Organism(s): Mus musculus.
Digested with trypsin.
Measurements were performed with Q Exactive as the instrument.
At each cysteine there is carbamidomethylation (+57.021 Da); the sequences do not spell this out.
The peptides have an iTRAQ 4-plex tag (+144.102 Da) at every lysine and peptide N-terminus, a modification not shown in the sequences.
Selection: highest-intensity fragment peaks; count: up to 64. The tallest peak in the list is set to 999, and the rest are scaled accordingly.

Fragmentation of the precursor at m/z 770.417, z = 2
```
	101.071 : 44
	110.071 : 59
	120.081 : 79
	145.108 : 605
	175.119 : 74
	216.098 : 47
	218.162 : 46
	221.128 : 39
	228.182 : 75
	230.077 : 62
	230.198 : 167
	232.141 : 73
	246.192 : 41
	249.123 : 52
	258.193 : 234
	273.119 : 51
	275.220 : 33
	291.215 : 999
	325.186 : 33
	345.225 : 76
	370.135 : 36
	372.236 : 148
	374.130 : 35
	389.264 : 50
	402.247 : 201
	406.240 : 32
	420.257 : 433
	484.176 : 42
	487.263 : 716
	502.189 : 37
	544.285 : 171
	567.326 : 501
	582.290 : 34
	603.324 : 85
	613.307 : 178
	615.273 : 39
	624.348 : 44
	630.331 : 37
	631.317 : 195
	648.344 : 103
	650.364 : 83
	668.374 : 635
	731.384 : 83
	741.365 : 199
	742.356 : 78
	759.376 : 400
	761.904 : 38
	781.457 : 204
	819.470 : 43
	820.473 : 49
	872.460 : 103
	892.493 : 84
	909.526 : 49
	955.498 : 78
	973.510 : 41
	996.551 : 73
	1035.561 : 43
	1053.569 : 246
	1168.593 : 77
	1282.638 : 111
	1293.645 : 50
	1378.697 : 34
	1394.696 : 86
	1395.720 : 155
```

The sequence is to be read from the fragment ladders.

Precursor record: m/z 770.417 | charge 2+ | neutral mass 1538.819 Da.

y series, C-terminal end first, starting from the mass of water plus a proton (19.018):
y1 291.215: +272.197 = K(+144.10)
y2 420.257: +129.042 = E
y3 567.326: +147.069 = F
y4 668.374: +101.048 = T
y5 781.457: +113.083 = L/I
y7 996.551: +215.094 = tentatively N + T, or Q + S, order unknown
y8 1053.569: +57.018 = G
y9 1168.593: +115.024 = D
y10 1282.638: +114.045 = N
Last y ion to whole peptide (MH+): 257.19 = L/I with the terminal +144.10

b series, N-terminal end first, starting from the mass of a proton (1.007):
b1 258.193: +257.186 = L/I with the terminal +144.10
b2 372.236: +114.043 = N
b3 487.263: +115.027 = D
b4 544.285: +57.022 = G
b5 631.317: +87.032 = S
b6 759.376: +128.059 = Q
b7 872.460: +113.084 = L/I
b8 973.510: +101.050 = T
Taking water and the last b ion from MH+ leaves 548.31 = a gap, left open

matched_peptide = LNDGSQITFEK; calculated_mass = 1538.818 Da. The steps do not tell L from I, so the letters chosen there are not shown by the ladders.

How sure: firm
Marked peaks: immonium Q at 101.07, immonium F at 120.08, whole tag at 145.11, internal SQ at 216.10, internal TF-CO at 221.13, internal ND at 230.08, a1+ at 230.20, internal TF at 249.12, b1+ at 258.19, internal GSQ at 273.12, y1+ at 291.22, b2+ at 372.24, internal NDGS at 374.13, y2-H2O+ at 402.25, y2+ at 420.26, b3+ at 487.26, b4+ at 544.29, y3+ at 567.33, a5+ at 603.32, b5-H2O+ at 613.31, b5+ at 631.32, y4-H2O+ at 650.36, y4+ at 668.37, a6+ at 731.38, b6-H2O+ at 741.37, b6-NH3+ at 742.36, b6+ at 759.38, parent-NH3++ at 761.90, y5+ at 781.46, b7+ at 872.46, y6-NH3+ at 892.49, b8-H2O+ at 955.50, b8+ at 973.51, y7+ at 996.55, y8-H2O+ at 1035.56, y8+ at 1053.57, y9+ at 1168.59, y10+ at 1282.64